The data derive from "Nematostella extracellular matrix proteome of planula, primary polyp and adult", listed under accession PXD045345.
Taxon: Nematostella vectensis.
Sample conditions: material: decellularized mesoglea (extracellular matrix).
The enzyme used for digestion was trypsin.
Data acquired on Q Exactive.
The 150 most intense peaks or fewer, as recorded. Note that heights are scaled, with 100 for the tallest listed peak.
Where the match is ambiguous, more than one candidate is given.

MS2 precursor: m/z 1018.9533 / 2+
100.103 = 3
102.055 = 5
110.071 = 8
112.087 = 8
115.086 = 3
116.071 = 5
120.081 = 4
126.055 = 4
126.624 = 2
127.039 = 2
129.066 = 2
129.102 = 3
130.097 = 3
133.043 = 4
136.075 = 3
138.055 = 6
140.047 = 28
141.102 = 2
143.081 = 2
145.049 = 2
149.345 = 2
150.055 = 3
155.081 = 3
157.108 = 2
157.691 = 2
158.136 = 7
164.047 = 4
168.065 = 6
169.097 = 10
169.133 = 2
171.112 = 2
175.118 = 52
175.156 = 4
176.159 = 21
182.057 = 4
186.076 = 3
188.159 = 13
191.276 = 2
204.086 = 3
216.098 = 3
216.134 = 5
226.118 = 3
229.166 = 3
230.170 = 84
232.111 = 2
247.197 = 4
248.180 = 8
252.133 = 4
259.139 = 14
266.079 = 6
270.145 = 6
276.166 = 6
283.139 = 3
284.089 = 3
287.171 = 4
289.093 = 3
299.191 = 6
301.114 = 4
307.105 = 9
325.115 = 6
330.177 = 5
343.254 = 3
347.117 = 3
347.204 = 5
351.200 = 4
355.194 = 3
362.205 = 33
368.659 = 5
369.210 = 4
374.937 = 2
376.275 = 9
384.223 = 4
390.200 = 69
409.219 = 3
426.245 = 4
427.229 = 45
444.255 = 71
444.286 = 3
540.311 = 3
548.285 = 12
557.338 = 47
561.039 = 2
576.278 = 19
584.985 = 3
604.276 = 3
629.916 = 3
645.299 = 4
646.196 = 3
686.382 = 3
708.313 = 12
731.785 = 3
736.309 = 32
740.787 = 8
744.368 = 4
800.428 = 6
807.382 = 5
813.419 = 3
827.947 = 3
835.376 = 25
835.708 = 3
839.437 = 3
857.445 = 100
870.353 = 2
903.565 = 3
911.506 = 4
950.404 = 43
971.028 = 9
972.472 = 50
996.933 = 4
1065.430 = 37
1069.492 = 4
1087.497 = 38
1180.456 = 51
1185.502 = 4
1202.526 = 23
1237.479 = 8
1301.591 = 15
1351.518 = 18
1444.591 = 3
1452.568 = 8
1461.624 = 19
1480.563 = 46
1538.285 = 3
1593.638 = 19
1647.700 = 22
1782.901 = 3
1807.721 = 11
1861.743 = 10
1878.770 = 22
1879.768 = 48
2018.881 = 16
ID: [TMT6plex]-C[Carbamidomethyl]WC[Carbamidomethyl]VDDDGNEIPATR 0.99
Modified residues: a TMT 6/10/11-plex tag on the N-terminus, carbamidomethylation on C1 and carbamidomethylation on C3 | Calculated monoisotopic mass: 2035.8931 Da | Bonds covered: 14 of 14 | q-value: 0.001 | Protein's organism: Nematostella vectensis | Precursor neutral mass: 2035.892 Da | Specificity: one end was not made by the enzyme | Order not fixed by the main ion series: none
Marked peaks: y8 at 857.45, cleaved tag at 230.17, y4 at 444.26, b1 at 390.20, y1 at 175.12, b7 at 1180.46, y9 at 972.47, y5 at 557.34, b10 at 1480.56, y4-17 at 427.23, b5 at 950.40, y10 at 1087.50, b6 at 1065.43, a1 at 362.21, b3 at 736.31, b4 at 835.38, y11 at 1202.53, y14 at 1647.70, y13 at 1461.62, b2 at 576.28, b11 at 1593.64, b9 at 1351.52, y12 at 1301.59, y2-17 at 259.14, a2 at 548.29, a3 at 708.31, int(PA) at 169.10, b8 at 1237.48, a10 at 1452.57, R-17 immonium at 112.09, y7 at 800.43, y2 at 276.17, int(PAT) at 270.15, E immonium at 102.06, y3-17 at 330.18, a4 at 807.38, y3 at 347.20, C(cam) immonium at 133.04, y10-18 at 1069.49, y11-17 at 1185.50, y4-18 at 426.25, int(PAT-18) at 252.13, int(GNE) at 301.11, y5-17 at 540.31, int(WC[Carbamidomethyl]) at 347.12, y8-18 at 839.44, y6 at 686.38, y13-17 at 1444.59, y1-18 at 157.11, int(PA-28) at 141.10